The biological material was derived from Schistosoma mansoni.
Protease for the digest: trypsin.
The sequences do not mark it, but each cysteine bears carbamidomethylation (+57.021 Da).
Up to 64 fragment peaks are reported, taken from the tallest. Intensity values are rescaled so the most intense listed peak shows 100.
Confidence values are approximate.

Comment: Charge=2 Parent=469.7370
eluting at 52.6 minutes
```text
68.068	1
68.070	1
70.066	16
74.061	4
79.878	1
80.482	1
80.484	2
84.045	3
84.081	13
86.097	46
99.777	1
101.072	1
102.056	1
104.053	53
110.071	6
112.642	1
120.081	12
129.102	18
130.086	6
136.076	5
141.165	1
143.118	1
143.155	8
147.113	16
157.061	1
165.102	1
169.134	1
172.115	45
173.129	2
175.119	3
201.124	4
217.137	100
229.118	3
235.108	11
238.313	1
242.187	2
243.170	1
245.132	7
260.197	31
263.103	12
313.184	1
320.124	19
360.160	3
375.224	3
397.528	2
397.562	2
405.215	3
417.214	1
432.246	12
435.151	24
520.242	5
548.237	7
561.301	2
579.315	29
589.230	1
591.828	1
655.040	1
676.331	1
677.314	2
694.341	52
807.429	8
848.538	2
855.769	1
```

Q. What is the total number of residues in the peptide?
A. 8 residues.

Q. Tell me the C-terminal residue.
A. That is lysine (K).

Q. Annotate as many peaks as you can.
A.
* 147.113 = y_1
* 260.197 = y_2
* 375.224 = y_3
* 432.246 = y_4
* 579.315 = y_5
* 694.341 = y_6
* 807.429 = y_7
* 245.132 = b_2
* 360.160 = b_3
* 129.102 = y_1-H2O
* 130.086 = y_1-NH3
* 242.187 = y_2-H2O
* 243.170 = y_2-NH3
* 561.301 = y_5-H2O
* 676.331 = y_6-H2O
* 677.314 = y_6-NH3
* 217.137 = a_2
* 201.124 = internal ID-CO
* 229.118 = internal ID
* 235.108 = internal DF-CO
* 263.103 = internal DF
* 320.124 = internal DFG
* 435.151 = internal DFGD
* 84.081 = immonium K-NH3
* 86.097 = immonium L/I
* 104.053 = immonium M
* 120.081 = immonium F

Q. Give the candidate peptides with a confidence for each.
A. MIDFGDLK
Chance of being right: 99%
Not ruled out: -

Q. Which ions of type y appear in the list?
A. y1, y2, y3, y4, y5, y6 and y7.

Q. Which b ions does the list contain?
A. b2 and b3.

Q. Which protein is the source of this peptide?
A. Elongation factor 1-beta, putative (A0A3Q0KDY8), residues 1 to 8.

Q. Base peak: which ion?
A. m/z 217.137 is due to a_2, that is, the first 2 residues (MI), charge 1+, minus CO.